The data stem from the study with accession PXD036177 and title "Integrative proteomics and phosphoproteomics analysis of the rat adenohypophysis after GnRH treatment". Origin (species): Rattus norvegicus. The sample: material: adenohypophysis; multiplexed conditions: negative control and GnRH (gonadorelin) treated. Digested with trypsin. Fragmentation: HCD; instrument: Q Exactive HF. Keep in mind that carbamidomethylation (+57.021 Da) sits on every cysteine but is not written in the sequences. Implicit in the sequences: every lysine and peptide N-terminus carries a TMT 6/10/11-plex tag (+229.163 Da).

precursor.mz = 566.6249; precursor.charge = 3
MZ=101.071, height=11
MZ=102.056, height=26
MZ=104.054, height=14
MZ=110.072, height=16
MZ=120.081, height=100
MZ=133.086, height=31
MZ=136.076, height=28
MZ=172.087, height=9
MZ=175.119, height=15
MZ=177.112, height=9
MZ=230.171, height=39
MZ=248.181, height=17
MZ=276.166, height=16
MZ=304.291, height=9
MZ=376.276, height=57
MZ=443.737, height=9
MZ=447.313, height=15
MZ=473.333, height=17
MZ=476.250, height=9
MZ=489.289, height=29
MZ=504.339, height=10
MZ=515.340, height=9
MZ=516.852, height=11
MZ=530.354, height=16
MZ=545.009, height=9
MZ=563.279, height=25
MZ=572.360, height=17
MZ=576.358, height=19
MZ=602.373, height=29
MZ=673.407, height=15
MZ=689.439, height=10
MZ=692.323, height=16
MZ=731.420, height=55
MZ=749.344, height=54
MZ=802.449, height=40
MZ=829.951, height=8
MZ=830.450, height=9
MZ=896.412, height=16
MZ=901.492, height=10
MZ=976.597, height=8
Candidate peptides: {"ASTLEAFGESAETR": 0.99}
Backbone bonds with an ion: 10 of 13
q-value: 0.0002
Measured neutral mass: 1696.853 Da
Order not fixed by the main ion series: A1-T3, A11-E12
Identified fragments: imm E 102.056; imm F 120.081; y1 175.119; cleaved tag 230.171; y2 276.166; y4 476.250; b3 489.289; y5 563.279; b4 602.373; y6 692.323; b5 731.420; y7 749.344; b6 802.449; y8 896.412